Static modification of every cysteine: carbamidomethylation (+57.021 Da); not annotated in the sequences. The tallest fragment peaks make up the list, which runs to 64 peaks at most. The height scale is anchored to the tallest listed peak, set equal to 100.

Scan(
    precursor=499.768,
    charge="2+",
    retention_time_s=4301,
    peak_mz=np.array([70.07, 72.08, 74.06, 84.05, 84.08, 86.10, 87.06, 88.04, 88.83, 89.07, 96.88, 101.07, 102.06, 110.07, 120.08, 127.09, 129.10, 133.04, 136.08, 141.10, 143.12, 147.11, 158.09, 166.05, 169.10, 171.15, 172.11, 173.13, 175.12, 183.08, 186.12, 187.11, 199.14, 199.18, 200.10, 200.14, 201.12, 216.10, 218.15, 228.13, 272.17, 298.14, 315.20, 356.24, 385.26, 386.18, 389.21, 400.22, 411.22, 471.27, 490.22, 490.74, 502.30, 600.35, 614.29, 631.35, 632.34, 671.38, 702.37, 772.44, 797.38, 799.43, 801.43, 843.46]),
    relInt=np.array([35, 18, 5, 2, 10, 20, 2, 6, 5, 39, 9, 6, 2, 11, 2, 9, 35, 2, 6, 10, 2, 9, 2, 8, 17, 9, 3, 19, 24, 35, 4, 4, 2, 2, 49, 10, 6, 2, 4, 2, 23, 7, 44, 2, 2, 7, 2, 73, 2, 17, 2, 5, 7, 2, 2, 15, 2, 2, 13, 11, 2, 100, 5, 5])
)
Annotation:
175.12	y(1)+ +R
389.21	y(3)+ +VD
502.30	y(4)+ +I
631.35	y(5)+ +E
702.37	y(6)+ +A
799.43	y(7)+ +P
400.22	y(7)++
200.10	b(2)+ +AQ
158.09	y(1)-NH3+
183.08	b(2)-NH3+
172.11	a(2)+
141.10	internal-PA-CO
169.10	internal-PA
298.14	internal-PAE
411.22	internal-PAEI
70.07	P immonium
72.08	V immonium
84.05	E-H2O immonium
86.10	L/I immonium
88.04	D immonium
101.07	Q immonium
102.06	E immonium
Candidate peptides:
1. AQPAEIVDR, 99%
Modified residues: none; Elemental formula: C42H71N13O15; Matched intensity: 56%; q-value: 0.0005; Precursor neutral mass: 997.521 Da

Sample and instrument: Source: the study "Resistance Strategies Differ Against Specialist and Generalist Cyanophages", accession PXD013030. Experimental condition: organism: Synechococcus; treatment: cyanophage infection. The digestion used trypsin. Acquisition details: instrument Q Exactive, fragmentation HCD.